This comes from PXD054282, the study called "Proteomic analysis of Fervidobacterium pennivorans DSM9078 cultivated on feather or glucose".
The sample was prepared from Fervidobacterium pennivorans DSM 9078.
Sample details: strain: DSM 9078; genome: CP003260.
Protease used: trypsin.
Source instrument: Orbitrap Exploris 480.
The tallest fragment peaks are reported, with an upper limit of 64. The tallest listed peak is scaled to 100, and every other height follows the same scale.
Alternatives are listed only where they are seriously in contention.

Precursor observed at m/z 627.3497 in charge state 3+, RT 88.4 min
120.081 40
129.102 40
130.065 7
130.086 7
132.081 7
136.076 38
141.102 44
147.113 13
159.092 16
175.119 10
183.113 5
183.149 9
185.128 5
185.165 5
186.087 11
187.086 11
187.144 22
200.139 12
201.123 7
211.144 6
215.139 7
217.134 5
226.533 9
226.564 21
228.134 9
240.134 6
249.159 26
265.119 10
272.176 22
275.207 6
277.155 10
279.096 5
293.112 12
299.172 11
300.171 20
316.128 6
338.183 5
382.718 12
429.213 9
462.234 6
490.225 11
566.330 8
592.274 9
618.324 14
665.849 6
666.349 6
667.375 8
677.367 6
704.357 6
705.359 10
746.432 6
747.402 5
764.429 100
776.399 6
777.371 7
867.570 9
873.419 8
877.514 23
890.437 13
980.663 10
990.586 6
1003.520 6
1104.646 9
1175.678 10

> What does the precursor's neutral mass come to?
From (m/z − 1.00728) × 3 we get 1879.027 Da.

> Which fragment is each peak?
y1-H2O	129.10
y1-NH3	130.09
Imm-Y	136.08
y1	147.11
Imm-W	159.09
internal IP-CO	183.15
internal IA	185.13
internal AN	186.09
internal NI-CO	200.14
internal IP	211.14
internal NI	228.13
internal YI-CO	249.16
internal TY	265.12
a2	272.18
y2	275.21
internal YI	277.16
internal EY	293.11
internal IAN	299.17
b2	300.17
internal WE	316.13
y6 2+	382.72
b3	429.21
internal YIAN	462.23
y4	566.33
b4	592.27
internal PTYQK	618.32
y5	667.38
a5	677.37
b5	705.36
y6-NH3	747.40
y6	764.43
b6	776.40
b7-NH3	873.42
y7	877.51
b7	890.44
y8	990.59
b8	1003.52
y9	1104.65
y10	1175.68

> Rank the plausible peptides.
- LWEYIANIIPTYQKK (99%)